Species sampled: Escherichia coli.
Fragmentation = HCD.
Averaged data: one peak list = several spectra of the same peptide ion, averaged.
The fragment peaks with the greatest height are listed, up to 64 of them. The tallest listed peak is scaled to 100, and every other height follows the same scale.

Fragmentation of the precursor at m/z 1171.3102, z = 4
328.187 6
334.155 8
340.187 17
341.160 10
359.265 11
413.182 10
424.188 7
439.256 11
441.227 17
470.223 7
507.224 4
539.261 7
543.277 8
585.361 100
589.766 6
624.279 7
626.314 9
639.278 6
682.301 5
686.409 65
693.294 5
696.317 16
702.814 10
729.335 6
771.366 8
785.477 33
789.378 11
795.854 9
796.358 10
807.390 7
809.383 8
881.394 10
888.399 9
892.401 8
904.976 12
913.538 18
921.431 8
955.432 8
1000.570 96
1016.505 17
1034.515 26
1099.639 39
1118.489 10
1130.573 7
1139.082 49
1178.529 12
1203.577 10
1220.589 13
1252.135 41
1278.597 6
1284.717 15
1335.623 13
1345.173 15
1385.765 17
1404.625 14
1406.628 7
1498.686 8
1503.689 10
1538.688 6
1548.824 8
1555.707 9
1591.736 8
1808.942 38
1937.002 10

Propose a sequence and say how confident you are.
EVVNTTYNLWDYGYGAFWPEPGWGAPYYTNAVSQVTPELVK
ID confidence: 0.99

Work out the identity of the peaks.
{"b3": 328.187, "FW internal": 334.155, "PEL internal": 340.187, "PGW internal": 341.160, "y3": 359.265, "WPE internal": 413.182, "PYY internal": 424.188, "PELV internal": 439.256, "b5": 543.277, "y5": 585.361, "PEPGWG internal": 624.279, "b6-H2O": 626.314, "PYYTN internal": 639.278, "y6": 686.409, "y7": 785.477, "b7-H2O": 789.378, "b7": 807.390, "y16++": 904.976, "y8": 913.538, "b8": 921.431, "y9": 1000.570, "b9-H2O": 1016.505, "b9": 1034.515, "y10": 1099.639, "y21-NH3++": 1130.573, "y21++": 1139.082, "b10": 1220.589, "y23++": 1252.135, "y12": 1284.717, "b11": 1335.623, "y24++": 1345.173, "y13": 1385.765, "b12": 1498.686, "b13-NH3": 1538.688, "y14": 1548.824, "b13": 1555.707, "y16": 1808.942, "y18": 1937.002}

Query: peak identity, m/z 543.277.
The signal at m/z 543.277 is annotated b5: the first 5 residues (EVVNT), charge 1+.

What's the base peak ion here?
That's y5 at m/z 585.361, in other words the last 5 residues (PELVK), charge 1+.